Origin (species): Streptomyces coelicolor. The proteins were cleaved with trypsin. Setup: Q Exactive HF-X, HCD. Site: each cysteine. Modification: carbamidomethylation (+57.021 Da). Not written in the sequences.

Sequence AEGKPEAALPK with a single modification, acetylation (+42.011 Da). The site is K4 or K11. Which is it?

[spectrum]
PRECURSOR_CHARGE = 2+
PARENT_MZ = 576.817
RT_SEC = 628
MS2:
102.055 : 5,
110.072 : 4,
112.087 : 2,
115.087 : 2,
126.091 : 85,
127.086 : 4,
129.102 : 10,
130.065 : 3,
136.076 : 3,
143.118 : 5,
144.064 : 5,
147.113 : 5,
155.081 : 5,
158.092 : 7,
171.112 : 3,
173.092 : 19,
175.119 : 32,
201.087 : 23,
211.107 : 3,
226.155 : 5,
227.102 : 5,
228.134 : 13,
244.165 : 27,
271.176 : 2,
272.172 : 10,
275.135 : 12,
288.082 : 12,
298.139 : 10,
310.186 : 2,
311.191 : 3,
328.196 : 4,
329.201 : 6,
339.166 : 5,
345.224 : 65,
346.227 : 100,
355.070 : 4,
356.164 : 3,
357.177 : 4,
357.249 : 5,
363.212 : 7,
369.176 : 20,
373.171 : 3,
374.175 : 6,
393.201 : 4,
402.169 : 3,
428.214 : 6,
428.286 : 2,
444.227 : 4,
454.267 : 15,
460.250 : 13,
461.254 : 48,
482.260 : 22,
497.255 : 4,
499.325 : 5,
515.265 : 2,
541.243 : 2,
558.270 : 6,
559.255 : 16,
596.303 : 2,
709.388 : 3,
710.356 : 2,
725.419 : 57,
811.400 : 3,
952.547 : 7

With the modification at K4, the peptide reads AEGK(ac)PEAALPK. Ion(s) y2 at 244.165, y7^2+ at 363.212 and y7 at 725.419: match for K4, no match for K11.

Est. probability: 99%
Peak identities: 102.055 immonium E, 126.091 immonium K(ac)-17, 129.102 y1-18, 143.118 immonium K(ac), 147.113 y1, 173.092 a2, 201.087 b2, 226.155 y2-18, 244.165 y2, 298.139 int(PEA), 339.166 int(EGK(ac)-18), 357.177 int(EGK(ac)), 357.249 y3, 363.212 y7^2+, 369.176 int(PEAA), 428.214 b4, 428.286 y4, 482.260 int(PEAAL), 499.325 y5, 725.419 y7, 952.547 y9